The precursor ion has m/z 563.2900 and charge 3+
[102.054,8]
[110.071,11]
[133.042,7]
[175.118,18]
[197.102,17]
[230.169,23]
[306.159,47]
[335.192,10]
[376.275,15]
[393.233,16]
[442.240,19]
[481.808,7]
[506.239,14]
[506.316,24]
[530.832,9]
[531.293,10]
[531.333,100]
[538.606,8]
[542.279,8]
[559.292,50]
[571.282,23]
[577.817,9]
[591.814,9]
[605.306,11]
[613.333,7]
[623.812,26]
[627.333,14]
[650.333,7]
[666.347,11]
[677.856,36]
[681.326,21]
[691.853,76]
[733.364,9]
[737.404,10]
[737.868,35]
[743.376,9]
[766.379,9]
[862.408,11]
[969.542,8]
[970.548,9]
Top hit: GRLDEVREQVAEMR 0.99
Modified residues: none | Error: +0.6 ppm | Explained intensity: 54% | Backbone bonds with an ion: 11 of 13 | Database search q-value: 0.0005 | From protein: Apolipoprotein E (NOP53, A0ABI7Y5R7) | Position in protein: 447-460 | Protein's organism: Felis catus
Peak identities: b12^2 691.853 | y9^2 559.292 | y2 306.159 | y12^2 737.868 | y10^2 623.812 | b5 571.282 | y11^2 681.326 | b4 442.240 | y1 175.118 | b2-NH3 197.102 | y4 506.239 | b11^2 627.333 | y5 605.306 | y7 862.408 | y6 733.364 | b10^2 591.814 | b9^2 542.279 | imm. E 102.054

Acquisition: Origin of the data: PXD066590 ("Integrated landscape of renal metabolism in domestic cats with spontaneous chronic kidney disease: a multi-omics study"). Organism(s): Felis catus. Recorded for this sample: material: kidney cortex. The digestion used trypsin. Instrument: Orbitrap Fusion Lumos.